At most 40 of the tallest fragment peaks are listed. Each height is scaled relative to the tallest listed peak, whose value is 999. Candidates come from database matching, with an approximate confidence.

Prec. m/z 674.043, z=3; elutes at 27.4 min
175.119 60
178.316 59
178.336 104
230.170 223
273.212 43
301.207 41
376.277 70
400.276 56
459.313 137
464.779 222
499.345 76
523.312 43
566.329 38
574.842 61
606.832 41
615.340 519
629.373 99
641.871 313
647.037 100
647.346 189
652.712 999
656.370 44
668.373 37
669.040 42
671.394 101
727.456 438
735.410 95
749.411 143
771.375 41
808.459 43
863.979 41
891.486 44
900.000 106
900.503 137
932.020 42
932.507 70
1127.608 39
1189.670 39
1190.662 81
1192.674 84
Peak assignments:
376.277	y1
523.312	y2
400.276	b2
499.345	b3
727.456	b5
574.842	b9(2+)
749.411	b12(2+)
459.313	y2-CH4SO
671.394	y4-CH4SO
566.329	b9-NH3(2+)
652.712	precursor-CH4SO(3+)
668.373	precursor-NH3(3+)
230.170	whole tag
Proposed peptide: (+229.16)-GLVLDHGARHPDM(+15.99)K(+229.16)
Confidence: good
Other contenders: -
Molecular formula: C82[13C]8H148N24[15N]2O24S | Matched intensity: 47% | Bond coverage: 6 of 13 | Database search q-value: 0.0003 | Residues whose order the peaks leave open: G1-L2, L4-D5, H6-R9, H10-D12

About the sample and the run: Sample source (organism): Homo sapiens. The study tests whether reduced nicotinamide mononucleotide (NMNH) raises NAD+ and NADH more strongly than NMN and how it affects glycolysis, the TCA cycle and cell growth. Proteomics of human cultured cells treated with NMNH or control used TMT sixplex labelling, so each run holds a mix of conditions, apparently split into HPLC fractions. The sample was digested using trypsin. The measurements used Orbitrap Fusion Lumos as the mass spectrometer and HCD for fragmentation.